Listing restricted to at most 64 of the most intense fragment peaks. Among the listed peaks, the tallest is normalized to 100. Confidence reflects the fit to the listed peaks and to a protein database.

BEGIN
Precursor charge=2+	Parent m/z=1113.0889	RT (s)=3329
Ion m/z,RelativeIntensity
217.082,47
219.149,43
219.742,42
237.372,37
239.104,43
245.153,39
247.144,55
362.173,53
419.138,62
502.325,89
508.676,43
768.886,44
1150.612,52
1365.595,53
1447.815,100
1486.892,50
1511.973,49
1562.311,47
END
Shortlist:
* VFDTSDIYNTNLLQVLELK: 0.60
* something unlisted: 0.40
Neutral mass: 2224.163 Da
Peaks accounted for: a_2 (219.149) | b_2 (247.144) | b_3 (362.173) | int DTSD (419.138) | y_4 (502.325) | y_12 (1447.815)

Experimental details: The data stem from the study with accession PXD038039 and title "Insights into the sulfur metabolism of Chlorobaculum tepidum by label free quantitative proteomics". Organism of origin: Chlorobaculum tepidum TLS. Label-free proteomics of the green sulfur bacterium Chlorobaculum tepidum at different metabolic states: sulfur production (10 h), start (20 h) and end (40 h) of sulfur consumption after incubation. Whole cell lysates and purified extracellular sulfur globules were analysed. The protease here was trypsin. Fragmentation by HCD.